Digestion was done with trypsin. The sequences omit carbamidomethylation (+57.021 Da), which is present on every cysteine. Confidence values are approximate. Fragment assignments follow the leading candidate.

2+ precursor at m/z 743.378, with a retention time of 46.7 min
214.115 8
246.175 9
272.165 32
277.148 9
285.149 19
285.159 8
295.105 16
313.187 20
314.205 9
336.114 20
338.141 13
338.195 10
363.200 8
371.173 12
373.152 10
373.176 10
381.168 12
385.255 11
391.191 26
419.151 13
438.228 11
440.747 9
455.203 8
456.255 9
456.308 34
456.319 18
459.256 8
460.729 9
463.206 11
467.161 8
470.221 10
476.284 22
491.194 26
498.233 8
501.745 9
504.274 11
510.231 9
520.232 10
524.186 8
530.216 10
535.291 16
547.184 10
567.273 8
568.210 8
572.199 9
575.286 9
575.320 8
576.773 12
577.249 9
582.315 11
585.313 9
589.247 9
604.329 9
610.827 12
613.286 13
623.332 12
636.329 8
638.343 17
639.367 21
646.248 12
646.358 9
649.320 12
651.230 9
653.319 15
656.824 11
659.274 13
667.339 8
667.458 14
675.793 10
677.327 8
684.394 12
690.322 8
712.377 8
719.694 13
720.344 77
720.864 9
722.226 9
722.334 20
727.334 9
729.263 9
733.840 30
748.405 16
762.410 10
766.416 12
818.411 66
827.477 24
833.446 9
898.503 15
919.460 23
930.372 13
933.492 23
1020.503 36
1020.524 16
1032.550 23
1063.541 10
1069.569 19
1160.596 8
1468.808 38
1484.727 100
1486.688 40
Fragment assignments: 363.200: a4, 373.176: b4-H2O, 391.191: b4, 476.284: a5, 504.274: b5, 520.232: y5, 649.320: y12-H2O^2, 667.339: b6, 720.344: y7, 748.405: b7-H2O, 766.416: b7
Candidate: IGYGLYVVTSNDGK (0.90)
Modifications: none; Formula: C67H104N16O22; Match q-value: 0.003; Precursor neutral mass: 1484.741 Da; Order not fixed by the main ion series: I1-G4, V8-T9, S10-K14
Likely co-fragmented peptide: GDYMTTGDNFIPR, 2+, precursor 743.83. Ions: 336.114: b3, 385.255: y3, 646.358: y5, 818.411: y7, 919.460: y8, 1020.503: y9